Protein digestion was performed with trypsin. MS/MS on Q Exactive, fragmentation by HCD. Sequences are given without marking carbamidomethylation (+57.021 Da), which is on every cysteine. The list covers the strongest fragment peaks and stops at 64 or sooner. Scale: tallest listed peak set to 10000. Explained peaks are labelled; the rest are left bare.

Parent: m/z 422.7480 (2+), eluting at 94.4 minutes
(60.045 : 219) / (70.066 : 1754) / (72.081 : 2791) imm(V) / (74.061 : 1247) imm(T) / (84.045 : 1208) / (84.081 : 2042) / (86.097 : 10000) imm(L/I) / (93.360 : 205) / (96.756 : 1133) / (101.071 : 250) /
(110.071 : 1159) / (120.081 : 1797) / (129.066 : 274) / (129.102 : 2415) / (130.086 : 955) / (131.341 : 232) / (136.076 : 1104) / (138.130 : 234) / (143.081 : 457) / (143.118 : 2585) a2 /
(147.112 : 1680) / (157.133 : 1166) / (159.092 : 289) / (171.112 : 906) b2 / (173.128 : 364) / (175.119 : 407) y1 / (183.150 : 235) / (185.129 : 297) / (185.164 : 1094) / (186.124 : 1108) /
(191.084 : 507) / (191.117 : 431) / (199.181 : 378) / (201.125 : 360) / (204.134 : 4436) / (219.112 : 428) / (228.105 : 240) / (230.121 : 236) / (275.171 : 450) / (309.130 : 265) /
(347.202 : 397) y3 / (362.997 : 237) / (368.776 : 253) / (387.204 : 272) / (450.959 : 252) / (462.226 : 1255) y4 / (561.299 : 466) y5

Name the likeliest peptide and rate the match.
GILVDTAR, highly likely

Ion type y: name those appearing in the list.
y1, y3, y4 and y5.

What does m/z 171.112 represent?
Identity of m/z 171.112: b2 - the first 2 residues (GI), charge 1+.

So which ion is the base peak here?
The annotation at m/z 86.097 is imm(L/I), which stands for the immonium ion of leucine or isoleucine.

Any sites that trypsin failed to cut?
Missed sites: 0.